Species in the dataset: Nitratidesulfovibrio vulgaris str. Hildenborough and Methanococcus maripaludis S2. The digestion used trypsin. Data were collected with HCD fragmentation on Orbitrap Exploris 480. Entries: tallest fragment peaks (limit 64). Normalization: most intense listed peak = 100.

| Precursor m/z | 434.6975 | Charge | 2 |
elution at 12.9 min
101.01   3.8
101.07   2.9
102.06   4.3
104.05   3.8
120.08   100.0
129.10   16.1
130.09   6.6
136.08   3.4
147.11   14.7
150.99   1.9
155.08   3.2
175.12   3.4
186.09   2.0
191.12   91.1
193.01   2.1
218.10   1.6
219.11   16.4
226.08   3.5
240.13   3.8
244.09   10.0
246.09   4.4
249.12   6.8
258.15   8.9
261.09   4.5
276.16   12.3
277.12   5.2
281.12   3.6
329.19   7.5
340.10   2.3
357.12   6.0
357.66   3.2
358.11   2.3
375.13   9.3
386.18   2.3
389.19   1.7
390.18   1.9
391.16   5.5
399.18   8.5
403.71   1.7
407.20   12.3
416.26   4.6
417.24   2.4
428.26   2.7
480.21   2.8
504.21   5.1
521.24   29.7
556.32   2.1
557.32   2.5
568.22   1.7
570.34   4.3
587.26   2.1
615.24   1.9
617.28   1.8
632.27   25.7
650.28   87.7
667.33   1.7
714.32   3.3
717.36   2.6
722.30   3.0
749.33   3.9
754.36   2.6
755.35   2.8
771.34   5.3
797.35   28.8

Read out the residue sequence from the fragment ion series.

The precursor ion at m/z 434.6975 carries charge 2+, so its neutral mass is 867.380 Da.

y series, read from the C-terminus, beginning at water plus a proton (19.018):
y1 147.11: +128.09 = K
y2 276.16: +129.05 = E
y3 407.20: +131.04 = M
y4 521.24: +114.04 = N
y5 650.28: +129.04 = E
y6 797.35: +147.07 = F
Intact peptide (MH+) less the final y ion: 71.04 = A

With a calculated mass of 867.380 Da, AFENMEK is the matched peptide.

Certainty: confident
Peak identities: 102.06 imm(E); 104.05 imm(M); 120.08 imm(F); 129.10 y1-H2O; 130.09 y1-NH3; 147.11 y1; 191.12 a2; 218.10 internal-NM-CO; 219.11 b2; 226.08 internal-EN-H2O; 244.09 internal-EN; 246.09 internal-NM; 249.12 internal-FE-CO; 258.15 y2-H2O; 261.09 internal-ME; 276.16 y2; 277.12 internal-FE; 357.12 internal-ENM-H2O; 375.13 internal-ENM; 391.16 internal-FEN; 399.18 y6++; 407.20 y3; 504.21 y4-NH3; 521.24 y4; 632.27 y5-H2O; 650.28 y5; 797.35 y6